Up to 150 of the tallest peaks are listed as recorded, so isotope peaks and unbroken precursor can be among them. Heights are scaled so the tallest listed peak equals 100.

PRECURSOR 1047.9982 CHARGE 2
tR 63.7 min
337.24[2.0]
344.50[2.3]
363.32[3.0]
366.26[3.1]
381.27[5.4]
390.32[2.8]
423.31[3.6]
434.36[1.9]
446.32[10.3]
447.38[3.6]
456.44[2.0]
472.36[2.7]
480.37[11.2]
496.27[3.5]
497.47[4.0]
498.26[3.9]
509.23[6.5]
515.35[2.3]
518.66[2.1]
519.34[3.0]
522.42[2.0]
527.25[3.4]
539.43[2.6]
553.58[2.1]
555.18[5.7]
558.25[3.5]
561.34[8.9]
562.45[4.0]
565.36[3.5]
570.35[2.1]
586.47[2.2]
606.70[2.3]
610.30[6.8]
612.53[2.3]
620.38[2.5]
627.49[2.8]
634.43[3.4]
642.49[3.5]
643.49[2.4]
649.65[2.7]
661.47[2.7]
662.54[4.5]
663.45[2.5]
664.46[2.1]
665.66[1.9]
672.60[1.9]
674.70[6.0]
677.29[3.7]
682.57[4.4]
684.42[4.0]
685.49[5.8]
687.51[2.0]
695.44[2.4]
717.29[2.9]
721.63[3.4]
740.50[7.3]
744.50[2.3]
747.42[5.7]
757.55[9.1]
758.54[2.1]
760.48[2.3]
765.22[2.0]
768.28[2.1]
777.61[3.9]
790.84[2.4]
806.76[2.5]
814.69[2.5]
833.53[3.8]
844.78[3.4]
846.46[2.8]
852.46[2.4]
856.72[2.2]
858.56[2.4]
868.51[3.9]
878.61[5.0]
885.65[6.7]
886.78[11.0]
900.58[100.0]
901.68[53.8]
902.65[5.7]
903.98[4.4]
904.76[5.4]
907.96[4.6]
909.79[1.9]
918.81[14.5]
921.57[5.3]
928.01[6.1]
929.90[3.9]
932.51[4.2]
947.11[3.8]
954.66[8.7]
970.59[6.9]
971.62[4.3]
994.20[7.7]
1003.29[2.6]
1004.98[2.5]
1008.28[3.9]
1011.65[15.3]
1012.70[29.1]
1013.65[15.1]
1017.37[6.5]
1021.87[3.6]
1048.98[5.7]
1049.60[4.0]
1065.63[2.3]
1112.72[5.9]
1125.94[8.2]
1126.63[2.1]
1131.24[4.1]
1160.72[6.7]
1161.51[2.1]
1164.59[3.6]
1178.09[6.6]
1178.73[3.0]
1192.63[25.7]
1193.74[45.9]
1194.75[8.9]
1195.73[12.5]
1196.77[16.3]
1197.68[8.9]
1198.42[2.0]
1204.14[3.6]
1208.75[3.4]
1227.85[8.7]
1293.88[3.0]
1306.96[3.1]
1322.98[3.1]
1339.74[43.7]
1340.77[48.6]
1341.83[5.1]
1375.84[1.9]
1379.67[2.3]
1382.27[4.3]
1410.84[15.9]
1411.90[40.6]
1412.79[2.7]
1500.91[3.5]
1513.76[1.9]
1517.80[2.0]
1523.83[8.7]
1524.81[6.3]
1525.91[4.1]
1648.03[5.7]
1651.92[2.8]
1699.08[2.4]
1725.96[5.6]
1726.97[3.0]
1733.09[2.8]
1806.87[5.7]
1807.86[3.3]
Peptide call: IEQNSLAFYEPELDVGDR
Match confidence: good
Other possibilities: nothing close
Monoisotopic mass: 2093.9906 Da | Precursor mass error: -4.2 ppm | Residues whose order the peaks leave open: I1-S5, Y9-E10, P11-L13, V15-R18
Labelled peaks:
- 446.32: y4
- 561.34: y5
- 900.58: y8
- 1192.63: y10
- 1339.74: y11
- 1410.84: y12
- 1523.83: y13
- 685.49: b6
- 1195.73: b10
- 1011.65: y9-H2O
- 1517.80: b13-NH3
- 447.38: y4 13C
- 562.45: y5 13C
- 901.68: y8 13C
- 1524.81: y13 13C

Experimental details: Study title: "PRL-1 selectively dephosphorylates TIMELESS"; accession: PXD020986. The specimen is from Drosophila melanogaster. The sample: strain: S2; material: cells, immunoprecipitated gel band. Digest: trypsin. Spectra from LTQ Orbitrap Elite, fragmentation method CID. MS2 resolution: low (0.5 m/z tolerance).